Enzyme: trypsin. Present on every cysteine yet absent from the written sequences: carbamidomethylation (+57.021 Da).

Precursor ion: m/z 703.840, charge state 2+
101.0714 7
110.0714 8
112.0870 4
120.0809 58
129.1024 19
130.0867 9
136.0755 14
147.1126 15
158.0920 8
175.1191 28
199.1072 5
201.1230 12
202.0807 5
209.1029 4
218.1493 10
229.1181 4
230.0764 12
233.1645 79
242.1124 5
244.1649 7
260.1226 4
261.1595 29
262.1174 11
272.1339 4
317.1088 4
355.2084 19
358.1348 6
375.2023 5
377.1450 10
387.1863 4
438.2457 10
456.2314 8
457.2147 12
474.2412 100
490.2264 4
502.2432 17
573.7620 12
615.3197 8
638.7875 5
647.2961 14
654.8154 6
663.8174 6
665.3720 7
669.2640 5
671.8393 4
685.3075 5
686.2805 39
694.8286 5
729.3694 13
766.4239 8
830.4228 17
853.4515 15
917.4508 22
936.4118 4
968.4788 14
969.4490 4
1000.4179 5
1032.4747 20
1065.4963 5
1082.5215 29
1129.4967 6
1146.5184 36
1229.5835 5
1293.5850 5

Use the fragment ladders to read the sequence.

Precursor m/z 703.840 at 2+ works out to 1405.665 Da neutral mass.

y ions read from the C-terminal end; the starting point is water plus a proton (19.018):
y1 147.1126: +128.0948 = K
y2 218.1493: +71.0367 = A
y3 355.2084: +137.0591 = H
y4 502.2432: +147.0348 = M(+15.99)
y6 729.3694: +227.1262 = a gap that may be A + R, or L/I + N, or Q + V (this step gives no order)
y7 830.4228: +101.0534 = T
y8 917.4508: +87.0280 = S
y9 1032.4747: +115.0239 = D
y10 1146.5184: +114.0437 = N
y11 1293.5850: +147.0666 = F
End of the y ladder to MH+: 113.09 = L/I

From a start of one proton (1.007), the b ions read from the N-terminal end:
b2 261.1595: +260.1522 = a gap that may be F + L/I (this step gives no order)
b3 375.2023: +114.0428 = N
b4 490.2264: +115.0241 = D

From these steps alone: LFNDST<227.1262>M[+15.9949]HAK. L = Leu or Ile.

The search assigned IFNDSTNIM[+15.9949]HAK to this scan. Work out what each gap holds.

NI accounts for the 227.1262 gap (calc. 227.127).
The peptide's calculated mass is 1405.666 Da.

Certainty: 0.99
Fragment ions: {"Imm-H": 110.0714, "Imm-F": 120.0809, "y(1)-18": 129.1024, "y(1)-17": 130.0867, "y(1)": 147.1126, "y(2)-17": 201.1230, "int ND-28": 202.0807, "int HA": 209.1029, "y(2)": 218.1493, "int ND": 230.0764, "a(2)": 233.1645, "b(2)": 261.1595, "int FN": 262.1174, "int NDS": 317.1088, "y(3)": 355.2084, "b(3)": 375.2023, "int FND": 377.1450, "y(4)-64": 438.2457, "b(4)": 490.2264, "y(4)": 502.2432, "y(10)(2+)": 573.7620, "y(11)-17(2+)": 638.7875, "y(11)(2+)": 647.2961, "y(6)-64": 665.3720, "precursor-64(2+)": 671.8393, "precursor-18(2+)": 694.8286, "y(6)": 729.3694, "y(7)-64": 766.4239, "y(7)": 830.4228, "y(8)-64": 853.4515, "y(8)": 917.4508, "y(9)-64": 968.4788, "y(9)": 1032.4747, "y(10)-64": 1082.5215, "y(10)-17": 1129.4967, "y(10)": 1146.5184, "y(11)-64": 1229.5835, "y(11)": 1293.5850}